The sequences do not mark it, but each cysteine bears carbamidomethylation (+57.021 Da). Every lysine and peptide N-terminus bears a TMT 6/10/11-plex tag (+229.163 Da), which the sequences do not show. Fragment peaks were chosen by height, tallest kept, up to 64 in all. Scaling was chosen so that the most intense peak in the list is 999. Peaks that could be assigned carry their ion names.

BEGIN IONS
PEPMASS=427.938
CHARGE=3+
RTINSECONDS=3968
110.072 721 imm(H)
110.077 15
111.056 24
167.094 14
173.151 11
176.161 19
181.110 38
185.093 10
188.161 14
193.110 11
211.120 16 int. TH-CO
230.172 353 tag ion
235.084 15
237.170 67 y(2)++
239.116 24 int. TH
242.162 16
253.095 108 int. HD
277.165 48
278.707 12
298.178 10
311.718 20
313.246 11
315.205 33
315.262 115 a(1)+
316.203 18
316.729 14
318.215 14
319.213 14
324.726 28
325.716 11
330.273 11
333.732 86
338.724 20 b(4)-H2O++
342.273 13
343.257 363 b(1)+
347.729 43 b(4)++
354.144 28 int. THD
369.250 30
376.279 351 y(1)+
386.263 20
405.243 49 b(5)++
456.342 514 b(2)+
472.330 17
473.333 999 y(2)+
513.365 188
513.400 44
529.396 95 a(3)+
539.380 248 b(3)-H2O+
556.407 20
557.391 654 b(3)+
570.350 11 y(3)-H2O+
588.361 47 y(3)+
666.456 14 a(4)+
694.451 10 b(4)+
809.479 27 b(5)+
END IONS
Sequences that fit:
- LLTHDPK (99%)
Calculated monoisotopic mass: 1280.7858 Da
Backbone bonds with an ion: 6 of 6
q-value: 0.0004
From protein: Cobalamin B12-binding domain protein (Dhaf_0906, B8FY82)
Protein positions: 377-383
Species: Desulfitobacterium hafniense
Residues the ladder does not order: none

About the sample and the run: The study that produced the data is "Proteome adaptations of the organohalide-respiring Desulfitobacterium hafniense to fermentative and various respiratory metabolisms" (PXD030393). Sample: Desulfitobacterium hafniense DCB-2. Cleaved with trypsin. Instrument = Orbitrap Fusion Lumos; fragmentation = HCD.